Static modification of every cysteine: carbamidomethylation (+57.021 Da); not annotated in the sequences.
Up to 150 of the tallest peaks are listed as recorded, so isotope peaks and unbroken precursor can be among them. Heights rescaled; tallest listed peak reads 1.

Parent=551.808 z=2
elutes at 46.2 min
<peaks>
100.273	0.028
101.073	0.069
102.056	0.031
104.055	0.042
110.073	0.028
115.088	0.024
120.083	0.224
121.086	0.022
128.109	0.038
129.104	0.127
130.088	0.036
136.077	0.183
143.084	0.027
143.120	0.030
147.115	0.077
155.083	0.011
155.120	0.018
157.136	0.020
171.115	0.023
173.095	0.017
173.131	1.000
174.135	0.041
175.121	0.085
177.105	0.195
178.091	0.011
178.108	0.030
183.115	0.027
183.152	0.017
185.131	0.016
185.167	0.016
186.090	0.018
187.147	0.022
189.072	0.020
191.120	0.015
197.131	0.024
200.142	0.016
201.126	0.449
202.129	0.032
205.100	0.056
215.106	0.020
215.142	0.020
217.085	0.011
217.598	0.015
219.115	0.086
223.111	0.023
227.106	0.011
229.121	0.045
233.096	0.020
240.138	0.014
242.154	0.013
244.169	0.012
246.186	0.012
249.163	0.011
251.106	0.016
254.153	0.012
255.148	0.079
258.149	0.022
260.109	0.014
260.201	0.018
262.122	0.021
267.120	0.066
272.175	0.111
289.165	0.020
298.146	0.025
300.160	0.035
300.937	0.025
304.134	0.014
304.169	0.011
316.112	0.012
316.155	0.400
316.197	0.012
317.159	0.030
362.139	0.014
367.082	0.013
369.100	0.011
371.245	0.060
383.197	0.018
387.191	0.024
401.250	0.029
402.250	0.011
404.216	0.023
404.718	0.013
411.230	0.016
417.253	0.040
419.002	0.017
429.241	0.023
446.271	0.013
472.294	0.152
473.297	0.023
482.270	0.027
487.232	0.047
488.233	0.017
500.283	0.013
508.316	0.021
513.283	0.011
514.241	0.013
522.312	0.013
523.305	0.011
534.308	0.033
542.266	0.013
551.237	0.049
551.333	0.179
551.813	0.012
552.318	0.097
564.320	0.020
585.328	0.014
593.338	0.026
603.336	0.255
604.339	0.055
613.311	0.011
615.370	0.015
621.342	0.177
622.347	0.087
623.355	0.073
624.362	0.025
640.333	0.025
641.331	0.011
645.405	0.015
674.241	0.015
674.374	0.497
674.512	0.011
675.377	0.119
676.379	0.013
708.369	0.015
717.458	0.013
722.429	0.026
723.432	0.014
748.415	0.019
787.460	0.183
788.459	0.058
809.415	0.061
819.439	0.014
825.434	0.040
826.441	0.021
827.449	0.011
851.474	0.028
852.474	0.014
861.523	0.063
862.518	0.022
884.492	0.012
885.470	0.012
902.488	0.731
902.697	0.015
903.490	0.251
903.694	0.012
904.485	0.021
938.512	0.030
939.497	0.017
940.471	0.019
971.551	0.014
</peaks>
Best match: TVDIAMTVPR
Confidence: 99%
Calculated monoisotopic mass: 1101.5852 Da | Protein: 2-succinyl-5-enolpyruvyl-6-hydroxy-3-cyclohexene-1-carboxylate synthase (menD, A0AAW9JUB2) | Position in protein: 157-166 | Species: Carnobacterium maltaromaticum | Residues the ladder does not order: T1-V2
Interpreted peaks: 175.121 is y1 +R; 272.175 is y2 +P; 371.245 is y3 +V; 472.294 is y4 +T; 603.336 is y5 +M; 674.374 is y6 +A; 787.460 is y7 +I; 902.488 is y8 +D; 201.126 is b2 +TV; 316.155 is b3 +D; 429.241 is b4 +I; 500.283 is b5 +A; 255.148 is y2-NH3; 585.328 is y5-H2O; 885.470 is y8-NH3; 183.115 is b2-H2O; 298.146 is b3-H2O; 411.230 is b4-H2O; 482.270 is b5-H2O; 613.311 is b6-H2O; 173.131 is a2; 157.136 is int. IA-CO; 185.131 is int. IA; 197.131 is int. VP; 215.106 is int. VD; 229.121 is int. DI; 300.160 is int. DIA; 304.134 is int. AMT; 104.055 is imm(M); 174.135 is a2 isotope; 202.129 is b2 isotope; 317.159 is b3 isotope; 473.297 is y4 isotope; 604.339 is y5 isotope; 675.377 is y6 isotope; 676.379 is y6 2nd isotope; 788.459 is y7 isotope; 903.490 is y8 isotope

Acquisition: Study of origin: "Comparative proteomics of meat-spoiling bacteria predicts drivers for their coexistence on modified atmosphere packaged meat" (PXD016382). Experimental condition: material: bacterial cells; medium: meat simulation medium; time: exponential growth phase. Enzyme used for proteolysis: trypsin. MS2 spectra: HCD, acquired on Q Exactive HF-X.